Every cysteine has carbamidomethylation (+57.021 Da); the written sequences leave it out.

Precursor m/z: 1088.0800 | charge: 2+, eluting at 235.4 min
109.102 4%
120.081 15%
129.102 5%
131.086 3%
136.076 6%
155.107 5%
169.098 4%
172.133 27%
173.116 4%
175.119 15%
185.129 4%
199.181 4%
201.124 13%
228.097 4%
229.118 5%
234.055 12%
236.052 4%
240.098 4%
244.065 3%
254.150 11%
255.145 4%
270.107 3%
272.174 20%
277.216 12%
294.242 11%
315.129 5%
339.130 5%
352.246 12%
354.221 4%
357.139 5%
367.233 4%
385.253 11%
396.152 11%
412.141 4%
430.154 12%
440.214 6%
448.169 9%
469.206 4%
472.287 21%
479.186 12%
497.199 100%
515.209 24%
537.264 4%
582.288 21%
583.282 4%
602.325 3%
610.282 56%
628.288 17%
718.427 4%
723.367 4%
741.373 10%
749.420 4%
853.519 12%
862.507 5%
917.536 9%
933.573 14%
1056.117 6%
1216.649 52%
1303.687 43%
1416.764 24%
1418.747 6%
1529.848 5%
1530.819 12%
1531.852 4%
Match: Q(deam)ASSGTIILSPAMQAFVSLPR
Estimated confidence: 98%
Modified residues: deamidation on Q1
Calculated mass: 2174.1405 Da
Precursor mass error: +2.3 ppm
Backbone bonds with an ion: 9 of 20
From protein: Nck-associated protein 1-like (NCKAP1L, P55160)
Position in protein: 800-820
Organism: Homo sapiens
Stretches of unproven order: Q1-I7, P11-A15, F16-V17
Assigned peaks:
mz,ion
120.081,F immonium
175.119,y1
255.145,y2-NH3
270.107,b3-H2O
272.174,y2
357.139,b4-H2O
385.253,y3
472.287,y4
515.209,b6-H2O
628.288,b7-H2O
718.427,y6
741.373,b8-H2O
1216.649,y11
1303.687,y12
1416.764,y13
1529.848,y14

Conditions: The sample analysed here came from Homo sapiens. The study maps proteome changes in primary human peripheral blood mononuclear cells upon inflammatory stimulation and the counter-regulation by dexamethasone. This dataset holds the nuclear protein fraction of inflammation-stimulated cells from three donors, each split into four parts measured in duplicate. Experimental condition: material: peripheral blood mononuclear cells; treatment: inflammatory stimulation; extract: nuclear proteins; method: Q Exactive LC-MS/MS. Cleaved with trypsin. The technique used to fragment the peptides was HCD.